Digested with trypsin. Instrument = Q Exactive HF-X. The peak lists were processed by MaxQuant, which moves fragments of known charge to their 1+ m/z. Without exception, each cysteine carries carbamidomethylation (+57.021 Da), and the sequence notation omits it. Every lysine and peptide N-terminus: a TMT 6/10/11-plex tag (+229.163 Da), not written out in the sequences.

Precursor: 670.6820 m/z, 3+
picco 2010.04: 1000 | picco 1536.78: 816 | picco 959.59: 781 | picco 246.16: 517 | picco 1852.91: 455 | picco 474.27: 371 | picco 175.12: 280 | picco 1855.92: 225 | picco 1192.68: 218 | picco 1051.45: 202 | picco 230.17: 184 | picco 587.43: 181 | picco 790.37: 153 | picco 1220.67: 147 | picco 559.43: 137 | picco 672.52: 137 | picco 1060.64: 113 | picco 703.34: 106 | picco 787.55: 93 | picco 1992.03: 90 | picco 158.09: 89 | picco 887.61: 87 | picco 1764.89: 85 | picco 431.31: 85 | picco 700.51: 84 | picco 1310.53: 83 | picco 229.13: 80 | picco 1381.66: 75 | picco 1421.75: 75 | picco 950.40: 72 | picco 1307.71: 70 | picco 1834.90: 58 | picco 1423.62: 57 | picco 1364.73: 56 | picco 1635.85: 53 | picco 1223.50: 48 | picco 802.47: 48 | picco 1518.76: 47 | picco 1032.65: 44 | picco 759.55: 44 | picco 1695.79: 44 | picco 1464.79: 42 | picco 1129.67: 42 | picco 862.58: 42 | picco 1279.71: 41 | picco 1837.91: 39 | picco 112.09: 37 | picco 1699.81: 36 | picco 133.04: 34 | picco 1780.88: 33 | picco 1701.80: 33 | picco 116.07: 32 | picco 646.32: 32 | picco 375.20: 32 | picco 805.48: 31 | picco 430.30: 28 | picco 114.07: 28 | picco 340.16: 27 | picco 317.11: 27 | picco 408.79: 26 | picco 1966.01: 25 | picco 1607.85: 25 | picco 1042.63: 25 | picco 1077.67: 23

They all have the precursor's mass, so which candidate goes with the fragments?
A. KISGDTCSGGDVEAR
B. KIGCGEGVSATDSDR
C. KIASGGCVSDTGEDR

Answer: A

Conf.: very high
Assignments: {"immonium R-NH3": 112.09, "immonium C(cam)": 133.04, "y1-NH3": 158.09, "y1": 175.12, "y2-NH3": 229.13, "cleaved tag": 230.17, "y2": 246.16, "int SGGD": 317.11, "y3": 375.20, "y4": 474.27, "a1": 559.43, "b1": 587.43, "y6": 646.32, "a2": 672.52, "b2": 700.51, "y7": 703.34, "a3": 759.55, "b3": 787.55, "y8": 790.37, "y9": 950.40, "b5": 959.59, "a6": 1032.65, "b6-H2O": 1042.63, "y10": 1051.45, "b6": 1060.64, "a7": 1192.68, "b7": 1220.67, "y12": 1223.50, "a8": 1279.71, "b8": 1307.71, "y13": 1310.53, "b9": 1364.73, "b10": 1421.75, "y14": 1423.62, "b11-H2O": 1518.76, "b11": 1536.78, "a12": 1607.85, "b12": 1635.85, "b13": 1764.89, "parent": 2010.04}